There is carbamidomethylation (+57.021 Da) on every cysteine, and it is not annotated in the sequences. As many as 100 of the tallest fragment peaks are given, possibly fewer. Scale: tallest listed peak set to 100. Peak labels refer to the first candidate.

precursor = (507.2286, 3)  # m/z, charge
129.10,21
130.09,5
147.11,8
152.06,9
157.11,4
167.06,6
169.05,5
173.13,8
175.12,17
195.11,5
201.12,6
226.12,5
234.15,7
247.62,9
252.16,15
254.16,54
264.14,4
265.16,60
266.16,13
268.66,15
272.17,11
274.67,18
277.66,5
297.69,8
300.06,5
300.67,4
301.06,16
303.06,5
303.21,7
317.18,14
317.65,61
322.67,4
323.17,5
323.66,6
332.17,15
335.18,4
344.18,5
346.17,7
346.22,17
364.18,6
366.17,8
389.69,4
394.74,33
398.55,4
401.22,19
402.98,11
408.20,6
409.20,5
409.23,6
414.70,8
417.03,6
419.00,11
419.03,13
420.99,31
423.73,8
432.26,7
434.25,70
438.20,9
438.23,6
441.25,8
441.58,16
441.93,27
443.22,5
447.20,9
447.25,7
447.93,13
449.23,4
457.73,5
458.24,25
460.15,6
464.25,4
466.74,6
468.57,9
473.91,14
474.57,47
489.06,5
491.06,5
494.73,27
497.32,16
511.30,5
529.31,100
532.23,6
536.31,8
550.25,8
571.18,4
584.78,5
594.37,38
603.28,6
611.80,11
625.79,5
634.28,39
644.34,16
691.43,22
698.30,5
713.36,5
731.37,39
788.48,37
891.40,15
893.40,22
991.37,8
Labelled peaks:
mz,ion
147.11,y1 +K
303.21,y2 +R
432.26,y3 +E
529.31,y4 +P
265.16,y4 2+
644.34,y5 +D
322.67,y5 2+
731.37,y6 +S
891.40,y7 +C
494.73,y8 2+ +P
254.16,b2 +RP
532.23,b4 +PT(+79.97)
991.37,b8
129.10,y1-H2O
130.09,y1-NH3
511.30,y4-H2O
713.36,y6-H2O
584.78,y10-H3PO4 2+
434.25,b4-H3PO4
266.16,b5-H3PO4 2+
346.17,b6-H3PO4 2+
389.69,b7-H3PO4 2+
893.40,b8-H3PO4
447.20,b8-H3PO4 2+
474.57,p-H3PO4 3+
460.15,int PCSD
Proposed sequence: RPPT(+79.97)PCSDPERK
Posterior probability: 99%
Other possibilities: none in contention
Error: -0.7 ppm
Intensity explained: 40%
Bond coverage: 9 of 11
Residues whose order the peaks leave open: R1-P2, P3-T4

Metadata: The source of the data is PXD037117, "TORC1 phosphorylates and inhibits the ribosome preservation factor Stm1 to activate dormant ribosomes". Species in the dataset: Saccharomyces cerevisiae and Homo sapiens. Recorded for this sample: extract: phosphopeptides (Fe(III)-IMAC enrichment). Mass spectrometer: Orbitrap Fusion Lumos.